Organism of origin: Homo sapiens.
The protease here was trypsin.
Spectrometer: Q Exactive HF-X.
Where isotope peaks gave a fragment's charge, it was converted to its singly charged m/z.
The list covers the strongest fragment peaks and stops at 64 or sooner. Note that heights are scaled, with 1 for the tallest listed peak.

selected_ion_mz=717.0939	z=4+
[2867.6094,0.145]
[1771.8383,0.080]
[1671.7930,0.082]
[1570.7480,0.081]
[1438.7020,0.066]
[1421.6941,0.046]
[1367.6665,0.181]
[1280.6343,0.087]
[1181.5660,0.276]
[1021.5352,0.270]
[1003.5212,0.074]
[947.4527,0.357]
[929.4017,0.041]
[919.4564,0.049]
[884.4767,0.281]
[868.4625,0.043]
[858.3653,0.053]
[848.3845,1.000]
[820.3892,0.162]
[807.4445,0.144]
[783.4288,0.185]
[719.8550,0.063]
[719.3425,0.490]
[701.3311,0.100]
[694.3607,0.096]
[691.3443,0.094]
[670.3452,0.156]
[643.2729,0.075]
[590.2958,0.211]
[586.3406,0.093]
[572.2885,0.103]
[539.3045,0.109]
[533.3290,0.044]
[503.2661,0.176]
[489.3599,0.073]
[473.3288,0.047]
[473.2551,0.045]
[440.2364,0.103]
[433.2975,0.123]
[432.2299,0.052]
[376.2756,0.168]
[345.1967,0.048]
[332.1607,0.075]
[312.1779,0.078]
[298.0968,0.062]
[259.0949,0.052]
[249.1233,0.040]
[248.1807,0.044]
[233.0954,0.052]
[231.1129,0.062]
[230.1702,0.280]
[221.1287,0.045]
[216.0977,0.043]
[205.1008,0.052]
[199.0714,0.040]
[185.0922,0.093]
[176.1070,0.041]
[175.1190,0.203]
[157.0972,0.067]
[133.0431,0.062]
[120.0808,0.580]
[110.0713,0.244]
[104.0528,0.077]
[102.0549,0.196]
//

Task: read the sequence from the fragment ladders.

The precursor ion (m/z 717.0939, charge 4+) has a neutral mass of 2864.346 Da.

We read the y series from the C-terminus, starting from water plus a proton (19.018):
y1 175.1190: +156.1012 = R
y2 312.1779: +137.0589 = H
y3 440.2364: +128.0585 = Q
y4 539.3045: +99.0681 = V
y5 670.3452: +131.0407 = M
y6 783.4288: +113.0836 = L/I
y7 884.4767: +101.0479 = T
y8 1021.5352: +137.0585 = H
y9 1181.5660: +160.0308 = C(+57.02)
y10 1280.6343: +99.0683 = V
y11 1367.6665: +87.0322 = S
y12 1438.7020: +71.0355 = A
y 1771.8383: +333.1363 = a mass that would fit F + W
Delta mass, final y ion to intact peptide (MH+): 1093.52 = a gap, not read here

b series read N-terminus first; origin at a proton (1.007):
b1 345.1967: +344.1894 = D with the terminal +229.16
b2 432.2299: +87.0332 = S
b3 503.2661: +71.0362 = A
b4 590.2958: +87.0297 = S
b5 719.3425: +129.0467 = E
b6 848.3845: +129.0420 = E
b7 947.4527: +99.0682 = V

The complement of y 1771.8383 lies 147.07 from b 947.4527: F

Sequence with mass gaps: (+229.16)-DSASEEVF{333.1363}ASVC(+57.02)HTLMVQHR. Mass does not tell L from I, so L stands for either.

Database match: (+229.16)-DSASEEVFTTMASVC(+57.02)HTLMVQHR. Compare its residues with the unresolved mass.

TTM accounts for the 333.1363 gap (calc. 333.136).
Total: 2864.346 Da calculated, 2864.346 Da from the precursor.

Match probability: 0.99
Assigned peaks:
ion	m/z
y1	175.12
y2	312.18
y3	440.24
y4	539.30
y5	670.35
y6	783.43
y7	884.48
y8	1021.54
y9	1181.57
y10	1280.63
y11	1367.67
y12	1438.70
y12^2	719.86
y15	1771.84
b1	345.20
b2	432.23
b3	503.27
b4	590.30
b5	719.34
b6	848.38
b7	947.45
y8-H2O	1003.52
b4-H2O	572.29
b5-H2O	701.33
a5	691.34
a6	820.39
a7	919.46
TM-CO internal	205.10
FT-CO internal	221.13
FT-H2O internal	231.11
TM internal	233.10
FT internal	249.12
C(+57.02)H internal	298.10
imm E	102.05
imm M	104.05
imm H	110.07
imm F	120.08
imm C(cam)	133.04
cleaved tag	230.17